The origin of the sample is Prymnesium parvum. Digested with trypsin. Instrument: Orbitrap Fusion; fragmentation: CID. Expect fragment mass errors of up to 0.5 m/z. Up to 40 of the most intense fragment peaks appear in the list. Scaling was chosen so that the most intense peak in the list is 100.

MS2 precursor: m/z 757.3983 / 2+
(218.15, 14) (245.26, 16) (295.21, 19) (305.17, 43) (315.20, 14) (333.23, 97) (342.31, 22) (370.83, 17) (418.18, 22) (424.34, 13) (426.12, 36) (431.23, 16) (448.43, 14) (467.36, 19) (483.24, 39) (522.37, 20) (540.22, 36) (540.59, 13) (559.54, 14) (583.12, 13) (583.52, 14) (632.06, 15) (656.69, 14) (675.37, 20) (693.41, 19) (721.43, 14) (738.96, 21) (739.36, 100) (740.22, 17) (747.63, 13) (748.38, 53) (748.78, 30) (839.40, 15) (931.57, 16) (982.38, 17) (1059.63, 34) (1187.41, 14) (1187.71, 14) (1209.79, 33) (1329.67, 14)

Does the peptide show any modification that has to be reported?
No, none.

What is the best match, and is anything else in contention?
LAAAQQQQEQISAK (confidence 0.99)

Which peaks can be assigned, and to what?
y2 = 218.15 | y3 = 305.17 | y4 = 418.18 | b6 = 583.52 | y6 = 675.37 | b7-H2O = 693.41 | p-H2O++ = 748.38 | b8 = 839.40 | y8 = 931.57 | y9 = 1059.63 | y10 = 1187.71 | b11 = 1209.79 | y12 = 1329.67

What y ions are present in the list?
y2, y3, y4, y6, y8, y9, y10 and y12.